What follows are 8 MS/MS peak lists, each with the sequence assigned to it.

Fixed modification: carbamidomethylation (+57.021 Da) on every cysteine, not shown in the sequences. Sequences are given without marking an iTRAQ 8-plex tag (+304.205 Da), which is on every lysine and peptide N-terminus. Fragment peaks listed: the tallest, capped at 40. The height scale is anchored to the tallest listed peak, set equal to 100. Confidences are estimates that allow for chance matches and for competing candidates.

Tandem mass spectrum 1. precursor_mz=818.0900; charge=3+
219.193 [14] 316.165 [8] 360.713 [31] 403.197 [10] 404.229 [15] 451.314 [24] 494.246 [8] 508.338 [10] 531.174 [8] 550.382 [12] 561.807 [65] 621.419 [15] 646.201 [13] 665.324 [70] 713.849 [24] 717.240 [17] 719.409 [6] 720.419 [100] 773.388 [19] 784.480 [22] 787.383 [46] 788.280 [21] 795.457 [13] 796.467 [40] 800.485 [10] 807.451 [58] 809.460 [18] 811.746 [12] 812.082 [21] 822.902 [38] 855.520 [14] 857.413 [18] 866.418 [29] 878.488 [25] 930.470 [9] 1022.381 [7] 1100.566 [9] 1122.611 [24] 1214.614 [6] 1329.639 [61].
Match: HLMEDGLGGDPFASPDGK selected as M+1
Posterior probability: 99%
Other candidates: nothing close
Interpreted peaks:
219.193 [14][?] 316.165 [8][PFA internal] 360.713 [31][y4++] 403.197 [10][PFAS internal] 404.229 [15][y5++] 451.314 [24][y1] 494.246 [8][b6++] 508.338 [10][y2] 531.174 [8][?] 550.382 [12][?] 561.807 [65][y8++] 621.419 [15][?] 646.201 [13][?] 665.324 [70][b10++] 713.849 [24][b11++] 717.240 [17][?] 719.409 [6][?] 720.419 [100][y4] 773.388 [19][?] 784.480 [22][?] 787.383 [46][b12++] 788.280 [21][?] 795.457 [13][?] 796.467 [40][?] 800.485 [10][?] 807.451 [58][y5] 809.460 [18][?] 811.746 [12][prec-H2O+++] 812.082 [21][prec-NH3+++] 822.902 [38][b13++] 855.520 [14][?] 857.413 [18][b14-H2O++] 866.418 [29][b14++] 878.488 [25][y6] 930.470 [9][b5] 1022.381 [7][?] 1100.566 [9][b7] 1122.611 [24][y8] 1214.614 [6][b9] 1329.639 [61][b10].

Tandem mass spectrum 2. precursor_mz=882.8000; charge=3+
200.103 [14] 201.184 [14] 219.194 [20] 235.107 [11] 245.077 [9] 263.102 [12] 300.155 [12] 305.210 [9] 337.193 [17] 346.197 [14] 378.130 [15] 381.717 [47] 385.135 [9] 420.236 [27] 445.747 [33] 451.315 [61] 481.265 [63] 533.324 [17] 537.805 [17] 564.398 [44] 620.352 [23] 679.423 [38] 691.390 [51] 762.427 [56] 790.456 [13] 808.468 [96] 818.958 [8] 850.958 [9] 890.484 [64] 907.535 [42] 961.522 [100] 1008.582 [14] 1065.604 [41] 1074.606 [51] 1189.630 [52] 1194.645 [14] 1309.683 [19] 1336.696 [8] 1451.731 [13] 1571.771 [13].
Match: DLSAAQAIDFDEGTVEDLK selected as M+1
Posterior probability: 99%
Other candidates: nothing close
Interpreted peaks:
200.103 [14][AQ internal] 201.184 [14][?] 219.194 [20][?] 235.107 [11][DF-CO internal] 245.077 [9][DE internal] 263.102 [12][DF internal] 300.155 [12][AID internal] 305.210 [9][tag ion] 337.193 [17][?] 346.197 [14][?] 378.130 [15][DFD internal] 381.717 [47][?] 385.135 [9][?] 420.236 [27][b1] 445.747 [33][?] 451.315 [61][y1] 481.265 [63][?] 533.324 [17][b2] 537.805 [17][?] 564.398 [44][y2] 620.352 [23][b3] 679.423 [38][y3] 691.390 [51][b4] 762.427 [56][b5] 790.456 [13][y4-H2O] 808.468 [96][y4] 818.958 [8][?] 850.958 [9][?] 890.484 [64][b6] 907.535 [42][y5] 961.522 [100][b7] 1008.582 [14][y6] 1065.604 [41][y7] 1074.606 [51][b8] 1189.630 [52][b9] 1194.645 [14][y8] 1309.683 [19][y9] 1336.696 [8][b10] 1451.731 [13][b11] 1571.771 [13][y11].

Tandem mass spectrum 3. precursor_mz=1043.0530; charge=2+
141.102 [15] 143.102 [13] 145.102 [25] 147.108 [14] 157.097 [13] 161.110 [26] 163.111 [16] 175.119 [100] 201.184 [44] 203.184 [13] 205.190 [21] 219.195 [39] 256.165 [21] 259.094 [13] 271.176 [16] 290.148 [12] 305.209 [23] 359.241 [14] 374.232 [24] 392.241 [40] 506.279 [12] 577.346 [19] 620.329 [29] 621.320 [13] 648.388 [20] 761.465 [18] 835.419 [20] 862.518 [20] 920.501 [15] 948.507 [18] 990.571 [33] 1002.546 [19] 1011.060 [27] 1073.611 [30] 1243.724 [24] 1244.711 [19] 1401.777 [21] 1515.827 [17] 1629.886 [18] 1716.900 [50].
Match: SNNGTGLM(ox)QTLAAFAIR
Posterior probability: 99%
Other candidates: nothing close
Interpreted peaks:
141.102 [15][?] 143.102 [13][?] 145.102 [25][?] 147.108 [14][?] 157.097 [13][?] 161.110 [26][?] 163.111 [16][?] 175.119 [100][y1] 201.184 [44][?] 203.184 [13][?] 205.190 [21][?] 219.195 [39][?] 256.165 [21][LAA internal] 259.094 [13][?] 271.176 [16][y2-NH3] 290.148 [12][AAF internal] 305.209 [23][?] 359.241 [14][y3] 374.232 [24][?] 392.241 [40][b1] 506.279 [12][b2] 577.346 [19][y5] 620.329 [29][b3] 621.320 [13][?] 648.388 [20][y6] 761.465 [18][y7] 835.419 [20][b6] 862.518 [20][y8] 920.501 [15][?] 948.507 [18][b7] 990.571 [33][y9] 1002.546 [19][?] 1011.060 [27][prec-CH4SO++] 1073.611 [30][y10-CH4SO] 1243.724 [24][?] 1244.711 [19][?] 1401.777 [21][y14-CH4SO] 1515.827 [17][y15-CH4SO] 1629.886 [18][?] 1716.900 [50][?].

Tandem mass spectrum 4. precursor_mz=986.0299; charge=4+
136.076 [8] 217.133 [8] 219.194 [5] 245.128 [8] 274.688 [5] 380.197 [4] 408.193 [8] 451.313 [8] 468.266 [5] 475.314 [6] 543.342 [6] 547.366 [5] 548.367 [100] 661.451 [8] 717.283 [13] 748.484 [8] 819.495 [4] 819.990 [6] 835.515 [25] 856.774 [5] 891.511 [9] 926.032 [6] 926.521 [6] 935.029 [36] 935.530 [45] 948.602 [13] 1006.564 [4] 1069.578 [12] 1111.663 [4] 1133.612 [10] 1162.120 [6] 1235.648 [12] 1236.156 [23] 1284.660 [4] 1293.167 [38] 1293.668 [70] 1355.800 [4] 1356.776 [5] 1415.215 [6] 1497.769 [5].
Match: AVPFLPRPINLDGSSPGDQGFDPFYLSSIPK selected as M+1
Posterior probability: 99%
Other candidates: nothing close
Interpreted peaks:
136.076 [8][Y immonium] 217.133 [8][PF-CO internal] 219.194 [5][?] 245.128 [8][PF internal] 274.688 [5][y2++] 380.197 [4][?] 408.193 [8][PFY internal] 451.313 [8][y1] 468.266 [5][?] 475.314 [6][b2] 543.342 [6][b7++] 547.366 [5][?] 548.367 [100][y2] 661.451 [8][y3] 717.283 [13][?] 748.484 [8][y4] 819.495 [4][b12++] 819.990 [6][b12++ isotope] 835.515 [25][y5] 856.774 [5][?] 891.511 [9][b14++] 926.032 [6][b15-H2O++] 926.521 [6][b15-NH3++] 935.029 [36][b15++] 935.530 [45][b15++ isotope] 948.602 [13][y6] 1006.564 [4][?] 1069.578 [12][b18++] 1111.663 [4][y7] 1133.612 [10][b19++] 1162.120 [6][b20++] 1235.648 [12][b21++] 1236.156 [23][b21++ isotope] 1284.660 [4][b22-NH3++] 1293.167 [38][b22++] 1293.668 [70][b22++ isotope] 1355.800 [4][y9] 1356.776 [5][?] 1415.215 [6][b24++] 1497.769 [5][y25-NH3++].

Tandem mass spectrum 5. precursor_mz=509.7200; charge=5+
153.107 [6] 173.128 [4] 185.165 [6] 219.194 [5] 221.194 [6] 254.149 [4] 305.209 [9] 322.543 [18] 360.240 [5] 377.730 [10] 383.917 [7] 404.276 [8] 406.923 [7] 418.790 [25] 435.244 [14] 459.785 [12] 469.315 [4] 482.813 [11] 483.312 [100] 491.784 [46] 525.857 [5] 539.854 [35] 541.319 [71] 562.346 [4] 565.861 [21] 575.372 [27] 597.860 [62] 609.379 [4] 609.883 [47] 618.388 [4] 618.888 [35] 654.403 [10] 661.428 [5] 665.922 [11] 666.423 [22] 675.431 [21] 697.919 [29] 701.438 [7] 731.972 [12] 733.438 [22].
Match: VKEIASLLVLDKM(ox)R selected as M+1
Posterior probability: 99%
Other candidates: nothing close
Interpreted peaks:
153.107 [6][?] 173.128 [4][?] 185.165 [6][?] 219.194 [5][?] 221.194 [6][?] 254.149 [4][?] 305.209 [9][tag ion] 322.543 [18][?] 360.240 [5][?] 377.730 [10][y3++] 383.917 [7][?] 404.276 [8][b1] 406.923 [7][?] 418.790 [25][b2++] 435.244 [14][y4++] 459.785 [12][y5-CH4SO++] 469.315 [4][?] 482.813 [11][?] 483.312 [100][b3++] 491.784 [46][y5++] 525.857 [5][?] 539.854 [35][b4++] 541.319 [71][y6++] 562.346 [4][KE internal] 565.861 [21][y7-CH4SO++] 575.372 [27][b5++] 597.860 [62][y7++] 609.379 [4][?] 609.883 [47][b6-H2O++] 618.388 [4][?] 618.888 [35][b6++] 654.403 [10][y8++] 661.428 [5][?] 665.922 [11][y9-CH4SO++] 666.423 [22][b7-H2O++] 675.431 [21][b7++] 697.919 [29][y9++] 701.438 [7][y10-CH4SO++] 731.972 [12][b8++] 733.438 [22][y10++].

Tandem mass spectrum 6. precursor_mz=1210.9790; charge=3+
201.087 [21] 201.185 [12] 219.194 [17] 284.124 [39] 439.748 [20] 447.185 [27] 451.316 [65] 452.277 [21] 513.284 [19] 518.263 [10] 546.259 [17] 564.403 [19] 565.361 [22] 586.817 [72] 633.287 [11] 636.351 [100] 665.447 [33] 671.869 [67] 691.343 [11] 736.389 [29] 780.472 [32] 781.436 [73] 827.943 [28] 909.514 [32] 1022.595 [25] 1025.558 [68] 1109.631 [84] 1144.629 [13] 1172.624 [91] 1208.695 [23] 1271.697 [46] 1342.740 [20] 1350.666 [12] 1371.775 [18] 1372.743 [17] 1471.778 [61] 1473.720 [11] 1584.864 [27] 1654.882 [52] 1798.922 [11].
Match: FLSQ(deam)PFFVAEIFTGSPGEYVSLEDTIK
Posterior probability: 95%
Other candidates: nothing close
Interpreted peaks:
201.087 [21][AE internal] 201.185 [12][?] 219.194 [17][?] 284.124 [39][PGE internal] 439.748 [20][?] 447.185 [27][PGEY internal] 451.316 [65][y1] 452.277 [21][b1] 513.284 [19][?] 518.263 [10][?] 546.259 [17][?] 564.403 [19][y2] 565.361 [22][b2] 586.817 [72][?] 633.287 [11][PGEYVS internal] 636.351 [100][?] 665.447 [33][y3] 671.869 [67][?] 691.343 [11][PFFVAE internal] 736.389 [29][?] 780.472 [32][y4] 781.436 [73][b4] 827.943 [28][y12++] 909.514 [32][y5] 1022.595 [25][y6] 1025.558 [68][b6] 1109.631 [84][y7] 1144.629 [13][a7] 1172.624 [91][b7] 1208.695 [23][y8] 1271.697 [46][b8] 1342.740 [20][b9] 1350.666 [12][?] 1371.775 [18][y9] 1372.743 [17][?] 1471.778 [61][b10] 1473.720 [11][?] 1584.864 [27][b11] 1654.882 [52][y12] 1798.922 [11][y14].

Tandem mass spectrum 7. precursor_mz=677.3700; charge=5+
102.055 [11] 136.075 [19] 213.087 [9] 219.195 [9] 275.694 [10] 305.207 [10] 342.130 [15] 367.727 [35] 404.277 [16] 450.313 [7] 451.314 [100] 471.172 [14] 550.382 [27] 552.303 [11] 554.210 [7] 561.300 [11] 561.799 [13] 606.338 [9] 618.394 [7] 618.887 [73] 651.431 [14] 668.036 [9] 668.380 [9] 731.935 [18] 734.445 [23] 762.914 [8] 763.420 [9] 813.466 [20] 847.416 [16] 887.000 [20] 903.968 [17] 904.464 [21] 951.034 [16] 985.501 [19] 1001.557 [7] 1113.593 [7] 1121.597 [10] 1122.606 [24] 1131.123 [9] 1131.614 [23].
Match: VTGLEKPEYFQTSTAPDEETVK selected as M+1
Posterior probability: 99%
Other candidates: nothing close
Interpreted peaks:
102.055 [11][E immonium] 136.075 [19][Y immonium] 213.087 [9][PD internal] 219.195 [9][?] 275.694 [10][y2++] 305.207 [10][?] 342.130 [15][PDE internal] 367.727 [35][?] 404.277 [16][b1] 450.313 [7][?] 451.314 [100][y1] 471.172 [14][PDEE internal] 550.382 [27][y2] 552.303 [11][y7-H2O++] 554.210 [7][?] 561.300 [11][y7++] 561.799 [13][y7++ isotope] 606.338 [9][?] 618.394 [7][?] 618.887 [73][b6++] 651.431 [14][y3] 668.036 [9][?] 668.380 [9][?] 731.935 [18][b8++] 734.445 [23][?] 762.914 [8][?] 763.420 [9][?] 813.466 [20][b9++] 847.416 [16][?] 887.000 [20][b10++] 903.968 [17][?] 904.464 [21][?] 951.034 [16][b11++] 985.501 [19][?] 1001.557 [7][b12++] 1113.593 [7][?] 1121.597 [10][y7] 1122.606 [24][b15-NH3++] 1131.123 [9][b15++] 1131.614 [23][?].

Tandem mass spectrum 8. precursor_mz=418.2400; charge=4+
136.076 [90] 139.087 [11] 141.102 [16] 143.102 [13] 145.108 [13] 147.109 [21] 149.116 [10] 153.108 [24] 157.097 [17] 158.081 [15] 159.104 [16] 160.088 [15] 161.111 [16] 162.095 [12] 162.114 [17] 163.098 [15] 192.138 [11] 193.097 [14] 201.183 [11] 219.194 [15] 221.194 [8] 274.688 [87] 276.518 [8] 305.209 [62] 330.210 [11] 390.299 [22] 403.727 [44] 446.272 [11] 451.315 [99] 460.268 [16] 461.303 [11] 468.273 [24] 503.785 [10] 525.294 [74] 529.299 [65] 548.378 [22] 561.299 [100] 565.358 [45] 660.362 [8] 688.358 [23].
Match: RPTM(ox)ISDPK selected as M+1
Posterior probability: 99%
Other candidates: nothing close
Interpreted peaks:
136.076 [90][?] 139.087 [11][?] 141.102 [16][?] 143.102 [13][?] 145.108 [13][?] 147.109 [21][?] 149.116 [10][?] 153.108 [24][?] 157.097 [17][?] 158.081 [15][?] 159.104 [16][?] 160.088 [15][?] 161.111 [16][?] 162.095 [12][?] 162.114 [17][?] 163.098 [15][?] 192.138 [11][?] 193.097 [14][?] 201.183 [11][?] 219.194 [15][?] 221.194 [8][?] 274.688 [87][y2++] 276.518 [8][?] 305.209 [62][tag ion] 330.210 [11][b3++] 390.299 [22][?] 403.727 [44][b4++] 446.272 [11][?] 451.315 [99][y1] 460.268 [16][b5++] 461.303 [11][?] 468.273 [24][?] 503.785 [10][b6++] 525.294 [74][?] 529.299 [65][?] 548.378 [22][?] 561.299 [100][b7++] 565.358 [45][?] 660.362 [8][?] 688.358 [23][?].

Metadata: The sample was sourced from Phaeodactylum tricornutum. Digestion protease: trypsin. Mass spectrometer: LTQ Orbitrap Velos.